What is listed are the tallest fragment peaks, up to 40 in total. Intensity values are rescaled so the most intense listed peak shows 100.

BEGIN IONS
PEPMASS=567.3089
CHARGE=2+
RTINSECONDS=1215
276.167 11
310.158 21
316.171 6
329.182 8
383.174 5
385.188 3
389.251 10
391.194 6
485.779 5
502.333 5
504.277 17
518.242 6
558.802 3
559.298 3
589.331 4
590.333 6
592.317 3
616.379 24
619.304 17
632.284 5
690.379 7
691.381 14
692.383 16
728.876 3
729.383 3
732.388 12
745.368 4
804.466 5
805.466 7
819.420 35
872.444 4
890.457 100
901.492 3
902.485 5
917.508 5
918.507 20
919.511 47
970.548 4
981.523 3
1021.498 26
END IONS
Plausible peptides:
1. YK(+226.08)NIITR, 90%
Elemental formula: C51H84N14O13S; Theoretical neutral mass: 1132.6063 Da; Intensity explained: 16%; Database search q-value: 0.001; From protein: Protein phosphatase (BHS09_26880, A0A4Y6B9V7); Protein's organism: Myxococcus xanthus; Neutral mass: 1132.603 Da
Fragment annotation: y2 +TR 276.167; y3 +I 389.251; y4 +I 502.333; y5 +N 616.379; y6 +K(+226.08) 970.548; y6++ 485.779; b2 +YK(+226.08) 518.242; b3 +N 632.284; b4 +I 745.368; p-NH3++ 558.802

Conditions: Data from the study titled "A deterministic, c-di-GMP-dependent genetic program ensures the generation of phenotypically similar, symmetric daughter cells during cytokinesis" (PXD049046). Source species: Myxococcus xanthus. Experimental condition: material: cells; treatment: biotin 100 µM and cephalexin 35 µg/ml; time: 4 h; medium: 1% CTT liquid medium; extract: streptavidin enrichment of biotinylated proteins, on-bead tryptic digest. enzyme=trypsin. These are HCD spectra acquired on Orbitrap Exploris 480.